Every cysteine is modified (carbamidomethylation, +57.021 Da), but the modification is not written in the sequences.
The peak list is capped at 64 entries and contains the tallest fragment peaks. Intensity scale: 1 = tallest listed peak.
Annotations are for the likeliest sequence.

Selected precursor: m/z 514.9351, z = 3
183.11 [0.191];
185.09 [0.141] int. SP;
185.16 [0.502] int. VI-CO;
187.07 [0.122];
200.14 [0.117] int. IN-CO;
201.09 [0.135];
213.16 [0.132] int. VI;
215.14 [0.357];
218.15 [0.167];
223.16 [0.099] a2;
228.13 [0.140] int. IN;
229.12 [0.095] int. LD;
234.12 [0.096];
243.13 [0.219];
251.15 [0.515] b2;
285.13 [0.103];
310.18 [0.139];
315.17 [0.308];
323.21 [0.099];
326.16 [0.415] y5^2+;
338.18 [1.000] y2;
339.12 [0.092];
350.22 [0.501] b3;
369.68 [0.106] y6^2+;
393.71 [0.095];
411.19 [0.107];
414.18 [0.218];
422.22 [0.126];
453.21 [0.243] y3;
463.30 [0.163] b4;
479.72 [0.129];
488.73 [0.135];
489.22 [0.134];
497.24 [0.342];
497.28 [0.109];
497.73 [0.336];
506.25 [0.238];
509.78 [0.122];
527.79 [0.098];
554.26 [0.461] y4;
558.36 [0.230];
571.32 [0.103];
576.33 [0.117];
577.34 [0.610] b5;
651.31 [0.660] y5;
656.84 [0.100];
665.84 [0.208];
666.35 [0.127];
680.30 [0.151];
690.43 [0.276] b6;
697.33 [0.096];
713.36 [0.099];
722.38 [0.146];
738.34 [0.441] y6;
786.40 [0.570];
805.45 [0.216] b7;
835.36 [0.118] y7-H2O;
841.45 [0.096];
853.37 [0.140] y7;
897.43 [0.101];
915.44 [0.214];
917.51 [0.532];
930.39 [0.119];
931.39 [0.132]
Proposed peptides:
#1 LHVINLDSPTDYR, probability 99%
Elemental formula: C68H107N19O22 | Share of listed intensity explained: 49% | Cleavages seen: 10 of 12 | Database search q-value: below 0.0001 | Measured neutral mass: 1541.783 Da | Order not fixed by the main ion series: L1-H2, Y12-R13

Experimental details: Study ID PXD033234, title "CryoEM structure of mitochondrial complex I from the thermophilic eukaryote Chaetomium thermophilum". The origin of the sample is Thermochaetoides thermophila. Recorded for this sample: material: purified mitochondrial complex I. Digestion was done with trypsin. Run on Orbitrap Fusion Lumos, fragmented with HCD.